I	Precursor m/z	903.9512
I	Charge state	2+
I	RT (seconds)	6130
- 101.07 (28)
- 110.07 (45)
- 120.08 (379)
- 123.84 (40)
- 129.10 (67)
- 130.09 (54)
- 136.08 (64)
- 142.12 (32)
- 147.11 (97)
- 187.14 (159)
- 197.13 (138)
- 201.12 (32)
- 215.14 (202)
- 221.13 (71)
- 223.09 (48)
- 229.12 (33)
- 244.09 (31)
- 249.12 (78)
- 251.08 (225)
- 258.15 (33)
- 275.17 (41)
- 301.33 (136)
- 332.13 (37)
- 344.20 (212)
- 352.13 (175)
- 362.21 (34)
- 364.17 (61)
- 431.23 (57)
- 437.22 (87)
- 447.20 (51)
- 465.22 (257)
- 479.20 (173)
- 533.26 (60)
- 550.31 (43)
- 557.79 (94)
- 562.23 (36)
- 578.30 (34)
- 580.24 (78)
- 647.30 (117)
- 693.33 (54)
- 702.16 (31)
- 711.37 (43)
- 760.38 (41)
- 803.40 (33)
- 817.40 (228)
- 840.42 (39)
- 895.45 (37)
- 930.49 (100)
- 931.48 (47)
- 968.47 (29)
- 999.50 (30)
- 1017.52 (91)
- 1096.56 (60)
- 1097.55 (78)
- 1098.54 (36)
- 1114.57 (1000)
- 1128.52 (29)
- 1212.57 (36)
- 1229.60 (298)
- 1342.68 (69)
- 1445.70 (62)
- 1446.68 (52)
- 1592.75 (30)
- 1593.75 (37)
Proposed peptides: {"ITFCIDPSLGLNEEQK": "near certain"}
Modifications: none; Theoretical neutral mass: 1805.8870 Da; Precursor error: +0.5 ppm; Bond coverage: 13 of 15; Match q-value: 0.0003; From protein: Isobutyryl-CoA dehydrogenase, mitochondrial (Acad8, Q9D7B6); Protein positions: 29-44; Precursor neutral mass: 1805.888 Da; Cleavage: one end was not made by the enzyme; Residues the ladder does not order: I1-T2
Fragment matches: imm Q 101.07; imm F 120.08; y1-H2O 129.10; y1-NH3 130.09; y1 147.11; a2 187.14; b2-H2O 197.13; internal SL 201.12; b2 215.14; internal TF-CO 221.13; internal FC-CO 223.09; internal ID 229.12; internal NE 244.09; internal TF 249.12; internal FC 251.08; y2-NH3 258.15; y2 275.17; internal CID 332.13; b3-H2O 344.20; internal TFC 352.13; b3 362.21; internal FCI 364.17; a4 437.22; b4-H2O 447.20; b4 465.22; internal FCID 479.20; y4 533.26; a5 550.31; y10++ 557.79; b5 578.30; y5 647.30; b6 693.33; y6 760.38; y7 817.40; y8 930.49; y9 1017.52; y10-H2O 1096.56; y10-NH3 1097.55; y10 1114.57; y11-NH3 1212.57; y11 1229.60; y12 1342.68; y13 1445.70; y14 1592.75; y14 13C 1593.75

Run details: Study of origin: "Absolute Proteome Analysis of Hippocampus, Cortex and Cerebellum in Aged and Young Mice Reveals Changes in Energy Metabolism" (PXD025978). Biological source: Mus musculus. Conditions of this sample: strain: C57BL/10J; extract: SDS lysate, MED FASP LysC and trypsin digest. Cleavage enzyme: trypsin. Data were collected with HCD fragmentation on Q Exactive HF.